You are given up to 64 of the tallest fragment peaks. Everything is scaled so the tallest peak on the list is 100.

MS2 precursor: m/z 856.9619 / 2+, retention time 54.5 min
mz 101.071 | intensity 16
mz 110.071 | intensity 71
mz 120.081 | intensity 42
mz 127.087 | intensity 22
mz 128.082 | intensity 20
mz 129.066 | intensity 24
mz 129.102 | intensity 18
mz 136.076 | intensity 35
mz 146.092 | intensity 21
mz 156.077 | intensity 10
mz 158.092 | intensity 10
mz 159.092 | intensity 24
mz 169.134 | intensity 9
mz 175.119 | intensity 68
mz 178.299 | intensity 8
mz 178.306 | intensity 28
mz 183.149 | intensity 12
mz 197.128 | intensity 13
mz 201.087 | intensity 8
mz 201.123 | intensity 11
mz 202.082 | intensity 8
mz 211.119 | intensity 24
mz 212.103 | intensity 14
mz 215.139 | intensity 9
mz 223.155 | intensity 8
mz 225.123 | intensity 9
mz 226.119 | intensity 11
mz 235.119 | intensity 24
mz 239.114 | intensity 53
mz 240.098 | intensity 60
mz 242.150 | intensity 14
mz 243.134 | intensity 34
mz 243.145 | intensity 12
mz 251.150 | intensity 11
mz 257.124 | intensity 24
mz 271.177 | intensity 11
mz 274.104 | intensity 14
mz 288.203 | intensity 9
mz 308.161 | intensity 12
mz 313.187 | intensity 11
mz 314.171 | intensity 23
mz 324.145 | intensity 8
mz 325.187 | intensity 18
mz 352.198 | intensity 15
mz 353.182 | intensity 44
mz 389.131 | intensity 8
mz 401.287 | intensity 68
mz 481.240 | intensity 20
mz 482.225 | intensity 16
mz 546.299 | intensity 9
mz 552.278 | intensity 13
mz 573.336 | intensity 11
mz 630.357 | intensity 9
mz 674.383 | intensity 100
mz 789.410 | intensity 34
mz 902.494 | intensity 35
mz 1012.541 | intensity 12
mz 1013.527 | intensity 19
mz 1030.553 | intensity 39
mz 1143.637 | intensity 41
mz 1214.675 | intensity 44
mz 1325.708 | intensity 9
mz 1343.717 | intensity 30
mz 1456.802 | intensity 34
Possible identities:
1) QQLEALQLDTGDLLR [confident]
Chemical formula: C73H125N21O26
Calculated monoisotopic mass: 1711.9105 Da
Mass error: -0.7 ppm
Intensity explained: 64%
Bonds covered: 12 of 14
Precursor neutral mass: 1711.909 Da
Residues whose order the peaks leave open: G11-D12
Labelled peaks:
mz 101.071 | intensity 16 | ion a(1)
mz 110.071 | intensity 71 | ion ?
mz 120.081 | intensity 42 | ion ?
mz 127.087 | intensity 22 | ion ?
mz 128.082 | intensity 20 | ion ?
mz 129.066 | intensity 24 | ion ?
mz 129.102 | intensity 18 | ion ?
mz 136.076 | intensity 35 | ion ?
mz 146.092 | intensity 21 | ion ?
mz 156.077 | intensity 10 | ion ?
mz 158.092 | intensity 10 | ion y(1)-17
mz 159.092 | intensity 24 | ion ?
mz 169.134 | intensity 9 | ion ?
mz 175.119 | intensity 68 | ion y(1)
mz 178.299 | intensity 8 | ion ?
mz 178.306 | intensity 28 | ion ?
mz 183.149 | intensity 12 | ion ?
mz 197.128 | intensity 13 | ion ?
mz 201.087 | intensity 8 | ion int(EA)
mz 201.123 | intensity 11 | ion ?
mz 202.082 | intensity 8 | ion ?
mz 211.119 | intensity 24 | ion ?
mz 212.103 | intensity 14 | ion ?
mz 215.139 | intensity 9 | ion int(LE-28)
mz 223.155 | intensity 8 | ion ?
mz 225.123 | intensity 9 | ion int(LE-18)
mz 226.119 | intensity 11 | ion ?
mz 235.119 | intensity 24 | ion ?
mz 239.114 | intensity 53 | ion b(2)-18
mz 240.098 | intensity 60 | ion b(2)-17
mz 242.150 | intensity 14 | ion int(QL)
mz 243.134 | intensity 34 | ion int(LE)
mz 243.145 | intensity 12 | ion ?
mz 251.150 | intensity 11 | ion ?
mz 257.124 | intensity 24 | ion b(2)
mz 271.177 | intensity 11 | ion y(2)-17
mz 274.104 | intensity 14 | ion int(DTG)
mz 288.203 | intensity 9 | ion y(2)
mz 308.161 | intensity 12 | ion ?
mz 313.187 | intensity 11 | ion int(ALQ)
mz 314.171 | intensity 23 | ion int(LEA)
mz 324.145 | intensity 8 | ion ?
mz 325.187 | intensity 18 | ion ?
mz 352.198 | intensity 15 | ion b(3)-18
mz 353.182 | intensity 44 | ion b(3)-17
mz 389.131 | intensity 8 | ion int(DTGD)
mz 401.287 | intensity 68 | ion y(3)
mz 481.240 | intensity 20 | ion b(4)-18
mz 482.225 | intensity 16 | ion b(4)-17
mz 546.299 | intensity 9 | ion ?
mz 552.278 | intensity 13 | ion b(5)-18
mz 573.336 | intensity 11 | ion y(5)
mz 630.357 | intensity 9 | ion ?
mz 674.383 | intensity 100 | ion y(6)
mz 789.410 | intensity 34 | ion y(7)
mz 902.494 | intensity 35 | ion y(8)
mz 1012.541 | intensity 12 | ion y(9)-18
mz 1013.527 | intensity 19 | ion y(9)-17
mz 1030.553 | intensity 39 | ion y(9)
mz 1143.637 | intensity 41 | ion y(10)
mz 1214.675 | intensity 44 | ion y(11)
mz 1325.708 | intensity 9 | ion y(12)-18
mz 1343.717 | intensity 30 | ion y(12)
mz 1456.802 | intensity 34 | ion y(13)

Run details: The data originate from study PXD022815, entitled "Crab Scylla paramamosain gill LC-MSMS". Derived from Scylla paramamosain. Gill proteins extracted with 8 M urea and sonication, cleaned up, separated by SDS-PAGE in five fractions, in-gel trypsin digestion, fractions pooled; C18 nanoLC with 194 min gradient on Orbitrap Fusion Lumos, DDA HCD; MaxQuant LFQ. Protein cleavage by trypsin. Setup: Orbitrap Fusion Lumos, HCD.